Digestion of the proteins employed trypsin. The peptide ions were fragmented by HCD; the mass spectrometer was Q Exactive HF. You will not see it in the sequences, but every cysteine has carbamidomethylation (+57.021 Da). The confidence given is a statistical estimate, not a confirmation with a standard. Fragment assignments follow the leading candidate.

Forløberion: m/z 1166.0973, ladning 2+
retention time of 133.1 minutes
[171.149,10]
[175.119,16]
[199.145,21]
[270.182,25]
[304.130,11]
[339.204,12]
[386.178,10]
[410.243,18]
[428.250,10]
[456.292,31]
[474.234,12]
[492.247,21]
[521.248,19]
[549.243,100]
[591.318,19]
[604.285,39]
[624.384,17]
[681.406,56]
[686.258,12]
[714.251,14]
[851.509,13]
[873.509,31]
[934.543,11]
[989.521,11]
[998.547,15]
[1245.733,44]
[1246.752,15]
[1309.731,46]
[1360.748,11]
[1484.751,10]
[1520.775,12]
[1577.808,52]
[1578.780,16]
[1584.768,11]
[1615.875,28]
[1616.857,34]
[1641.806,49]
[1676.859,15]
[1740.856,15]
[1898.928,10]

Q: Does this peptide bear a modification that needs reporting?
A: Modified: yes (oxidation on M14).

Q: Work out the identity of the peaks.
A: 681.406: y(7), 1577.808: y(16)-CH4SO, 1641.806: y(16), 1309.731: y(13), 1245.733: y(13)-CH4SO, 456.292: y(4), 270.182: b(3), 199.145: b(2), 591.318: b(6), 624.384: y(6), 175.119: y(1), 998.547: y(10), 1740.856: y(17), 851.509: y(9), 339.204: int(IGPA), 1584.768: y(15), 934.543: y(10)-CH4SO, 1898.928: y(19), 171.149: a(2)

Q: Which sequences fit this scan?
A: VVAYSAVGCDPTIM[+15.9949]GIGPAPAIR
Conf.: 0.99
Runners-up: -

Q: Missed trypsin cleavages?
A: No missed cleavages.

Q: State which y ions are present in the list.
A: y1, y4, y6, y7, y9, y10, y13, y15, y16, y17 and y19.

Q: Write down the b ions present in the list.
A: b2, b3 and b6.